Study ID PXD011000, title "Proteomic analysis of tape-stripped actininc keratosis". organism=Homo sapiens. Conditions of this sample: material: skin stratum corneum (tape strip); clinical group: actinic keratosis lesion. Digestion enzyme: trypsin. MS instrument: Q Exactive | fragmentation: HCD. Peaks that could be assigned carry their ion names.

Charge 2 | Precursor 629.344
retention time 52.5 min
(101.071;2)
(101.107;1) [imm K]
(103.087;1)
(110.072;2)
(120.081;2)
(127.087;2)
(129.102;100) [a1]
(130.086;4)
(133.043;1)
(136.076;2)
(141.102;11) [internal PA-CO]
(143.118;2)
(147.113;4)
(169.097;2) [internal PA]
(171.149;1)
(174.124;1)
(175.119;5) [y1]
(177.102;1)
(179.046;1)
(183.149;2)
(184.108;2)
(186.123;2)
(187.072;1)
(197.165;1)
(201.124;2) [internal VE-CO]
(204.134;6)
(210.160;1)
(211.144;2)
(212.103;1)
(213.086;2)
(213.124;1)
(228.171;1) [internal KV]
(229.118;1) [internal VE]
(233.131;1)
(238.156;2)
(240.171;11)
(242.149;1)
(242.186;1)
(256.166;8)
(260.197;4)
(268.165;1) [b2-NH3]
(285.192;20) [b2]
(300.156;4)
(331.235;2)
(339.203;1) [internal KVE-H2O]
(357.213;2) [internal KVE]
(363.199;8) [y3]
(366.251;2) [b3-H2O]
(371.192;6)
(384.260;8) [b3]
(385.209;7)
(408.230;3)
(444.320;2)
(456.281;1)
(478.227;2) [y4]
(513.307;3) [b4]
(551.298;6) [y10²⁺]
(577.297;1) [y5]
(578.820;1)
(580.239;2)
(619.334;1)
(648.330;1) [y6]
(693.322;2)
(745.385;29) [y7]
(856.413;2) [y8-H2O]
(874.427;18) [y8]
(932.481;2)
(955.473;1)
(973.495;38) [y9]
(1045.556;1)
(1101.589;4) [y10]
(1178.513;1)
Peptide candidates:
1. [+57.0215]-VKVEPAVDTSR - 75%
2. another sequence or form - 25%